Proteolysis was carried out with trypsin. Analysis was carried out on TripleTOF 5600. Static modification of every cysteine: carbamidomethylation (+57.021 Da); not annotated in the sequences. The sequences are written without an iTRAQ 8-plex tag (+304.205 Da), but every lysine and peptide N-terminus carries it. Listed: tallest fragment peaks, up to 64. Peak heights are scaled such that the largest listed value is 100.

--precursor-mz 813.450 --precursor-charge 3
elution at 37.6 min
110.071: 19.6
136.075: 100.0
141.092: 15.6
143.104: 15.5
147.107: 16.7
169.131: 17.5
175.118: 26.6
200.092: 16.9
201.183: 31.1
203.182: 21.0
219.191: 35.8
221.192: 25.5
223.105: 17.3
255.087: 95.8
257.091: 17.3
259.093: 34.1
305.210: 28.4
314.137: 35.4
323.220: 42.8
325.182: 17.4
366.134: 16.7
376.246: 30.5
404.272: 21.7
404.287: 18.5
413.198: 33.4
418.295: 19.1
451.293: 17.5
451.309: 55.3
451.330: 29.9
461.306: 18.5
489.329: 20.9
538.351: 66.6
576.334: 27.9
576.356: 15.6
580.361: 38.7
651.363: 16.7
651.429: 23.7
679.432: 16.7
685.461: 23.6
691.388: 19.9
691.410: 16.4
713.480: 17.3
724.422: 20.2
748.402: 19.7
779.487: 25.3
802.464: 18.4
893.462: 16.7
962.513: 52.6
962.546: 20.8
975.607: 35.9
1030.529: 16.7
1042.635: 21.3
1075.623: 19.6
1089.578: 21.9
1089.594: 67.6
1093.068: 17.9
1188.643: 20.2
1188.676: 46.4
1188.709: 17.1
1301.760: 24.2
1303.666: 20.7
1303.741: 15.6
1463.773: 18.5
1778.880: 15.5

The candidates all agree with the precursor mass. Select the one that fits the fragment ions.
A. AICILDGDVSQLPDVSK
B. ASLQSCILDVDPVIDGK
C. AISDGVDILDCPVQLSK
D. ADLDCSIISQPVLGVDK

Choose C, AISDGVDILDCPVQLSK. Totals of matched b and y ions: 4 for A, 3 for B, 12 for C and 3 for D.

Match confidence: 99%
Fragment annotation:
538.351: y(2)
451.309: y(1)
962.513: b(7)
1188.676: b(9)
975.607: y(6)
376.246: b(1)
305.210: tag ion
779.487: y(4)
651.429: y(3)
489.329: b(2)
691.388: b(4)
748.402: b(5)
325.182: int PVQ
576.356: b(3)